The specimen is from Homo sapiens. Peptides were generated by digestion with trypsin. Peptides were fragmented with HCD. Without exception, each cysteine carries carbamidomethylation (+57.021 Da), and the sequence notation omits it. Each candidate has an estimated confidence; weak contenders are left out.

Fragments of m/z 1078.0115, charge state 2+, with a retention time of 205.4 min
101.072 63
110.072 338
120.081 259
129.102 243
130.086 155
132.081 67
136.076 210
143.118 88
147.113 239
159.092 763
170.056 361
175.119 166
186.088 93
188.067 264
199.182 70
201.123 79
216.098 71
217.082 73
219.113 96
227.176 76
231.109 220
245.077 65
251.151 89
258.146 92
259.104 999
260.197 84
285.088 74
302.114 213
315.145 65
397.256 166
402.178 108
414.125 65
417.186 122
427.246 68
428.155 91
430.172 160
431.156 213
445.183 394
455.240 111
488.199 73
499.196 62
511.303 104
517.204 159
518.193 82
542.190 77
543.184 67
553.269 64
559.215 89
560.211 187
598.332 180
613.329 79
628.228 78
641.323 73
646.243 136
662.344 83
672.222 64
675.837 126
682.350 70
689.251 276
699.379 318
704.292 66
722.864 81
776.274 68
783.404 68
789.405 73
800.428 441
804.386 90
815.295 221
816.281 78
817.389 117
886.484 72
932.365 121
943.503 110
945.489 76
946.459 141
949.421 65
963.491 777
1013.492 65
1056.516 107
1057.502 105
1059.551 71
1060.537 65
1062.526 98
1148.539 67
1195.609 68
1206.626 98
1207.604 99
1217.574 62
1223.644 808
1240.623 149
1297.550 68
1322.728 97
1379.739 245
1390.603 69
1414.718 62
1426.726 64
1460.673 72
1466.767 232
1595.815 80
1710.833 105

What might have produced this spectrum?
(carb)-SGAWDESGVFIYTTSNHIK (firm, 99%)

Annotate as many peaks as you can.
110.072: imm(H), 120.081: imm(F), 129.102: y1-H2O, 130.086: y1-NH3, 136.076: imm(Y), 147.113: y1, 159.092: imm(W), 170.056: b2-H2O, 188.067: b2, 217.082: int. ES, 231.109: a3, 245.077: int. DE, 251.151: int. HI, 259.104: b3, 260.197: y2, 302.114: int. WD, 315.145: int. GAW, 397.256: y3, 417.186: a4, 430.172: int. GAWD, 431.156: int. WDE, 445.183: b4, 511.303: y4, 560.211: b5, 598.332: y5, 682.350: y6-NH3, 689.251: b6, 699.379: y6, 783.404: y7-NH3, 789.405: y14-H2O++, 800.428: y7, 815.295: b8-H2O, 946.459: y8-NH3, 963.491: y8, 1059.551: y9-NH3, 1206.626: y10-NH3, 1223.644: y10, 1379.739: y12, 1466.767: y13, 1595.815: y14, 1710.833: y15

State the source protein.
Coatomer subunit alpha (COPA, P53621), residues 532 to 550.